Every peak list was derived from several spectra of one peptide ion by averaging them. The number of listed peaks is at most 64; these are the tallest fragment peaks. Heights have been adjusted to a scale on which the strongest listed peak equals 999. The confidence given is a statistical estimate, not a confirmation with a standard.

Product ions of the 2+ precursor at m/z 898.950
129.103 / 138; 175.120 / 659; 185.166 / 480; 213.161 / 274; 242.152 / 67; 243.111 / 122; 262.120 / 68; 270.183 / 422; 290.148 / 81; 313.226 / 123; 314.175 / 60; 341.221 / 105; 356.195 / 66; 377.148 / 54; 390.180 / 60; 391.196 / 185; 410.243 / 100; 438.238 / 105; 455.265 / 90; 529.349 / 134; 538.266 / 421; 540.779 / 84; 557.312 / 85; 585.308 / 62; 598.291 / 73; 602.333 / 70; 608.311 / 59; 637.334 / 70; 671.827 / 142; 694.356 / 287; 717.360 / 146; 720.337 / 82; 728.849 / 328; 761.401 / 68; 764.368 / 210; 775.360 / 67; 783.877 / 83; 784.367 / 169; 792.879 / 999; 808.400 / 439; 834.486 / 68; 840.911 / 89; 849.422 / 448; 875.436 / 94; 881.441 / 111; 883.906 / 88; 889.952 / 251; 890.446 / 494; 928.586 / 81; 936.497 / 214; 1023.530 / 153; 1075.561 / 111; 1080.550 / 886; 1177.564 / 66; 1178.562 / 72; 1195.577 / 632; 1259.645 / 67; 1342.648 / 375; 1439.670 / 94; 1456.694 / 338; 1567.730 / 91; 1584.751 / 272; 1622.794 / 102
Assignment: VLGANFDGSKNGVFTDR (secure, 99%)
Mods: none | Elemental formula: C78H121N23O26 | Calculated monoisotopic mass: 1795.8853 Da | Explained intensity: 90% | Bonds covered: 16 of 16 | Organism: Escherichia coli | Residues whose order the peaks leave open: none
Identified fragments:
129.103 / 138 n/a; 175.120 / 659 y(1); 185.166 / 480 a(2); 213.161 / 274 b(2); 242.152 / 67 int(LGA); 243.111 / 122 int(GAN); 262.120 / 68 int(NF); 270.183 / 422 b(3); 290.148 / 81 y(2); 313.226 / 123 a(4); 314.175 / 60 n/a; 341.221 / 105 b(4); 356.195 / 66 int(LGAN); 377.148 / 54 int(NFD); 390.180 / 60 int(GANF); 391.196 / 185 y(3); 410.243 / 100 n/a; 438.238 / 105 b(5)-NH3; 455.265 / 90 b(5); 529.349 / 134 n/a; 538.266 / 421 y(4); 540.779 / 84 y(10)++; 557.312 / 85 n/a; 585.308 / 62 b(6)-NH3; 598.291 / 73 y(11)++; 602.333 / 70 b(6); 608.311 / 59 n/a; 637.334 / 70 y(5); 671.827 / 142 y(12)++; 694.356 / 287 y(6); 717.360 / 146 b(7); 720.337 / 82 y(13)-NH3++; 728.849 / 328 y(13)++; 761.401 / 68 n/a; 764.368 / 210 y(14)++; 775.360 / 67 n/a; 783.877 / 83 y(15)-H2O++; 784.367 / 169 y(15)-NH3++; 792.879 / 999 y(15)++; 808.400 / 439 y(7); 834.486 / 68 n/a; 840.911 / 89 y(16)-NH3++; 849.422 / 448 y(16)++; 875.436 / 94 n/a; 881.441 / 111 n/a; 883.906 / 88 n/a; 889.952 / 251 precursor-H2O++; 890.446 / 494 precursor-NH3++; 928.586 / 81 n/a; 936.497 / 214 y(8); 1023.530 / 153 y(9); 1075.561 / 111 n/a; 1080.550 / 886 y(10); 1177.564 / 66 y(11)-H2O; 1178.562 / 72 y(11)-NH3; 1195.577 / 632 y(11); 1259.645 / 67 b(13); 1342.648 / 375 y(12); 1439.670 / 94 y(13)-NH3; 1456.694 / 338 y(13); 1567.730 / 91 y(15)-NH3; 1584.751 / 272 y(15); 1622.794 / 102 b(16)

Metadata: Species sampled: Escherichia coli. MS2 fragmentation method: HCD.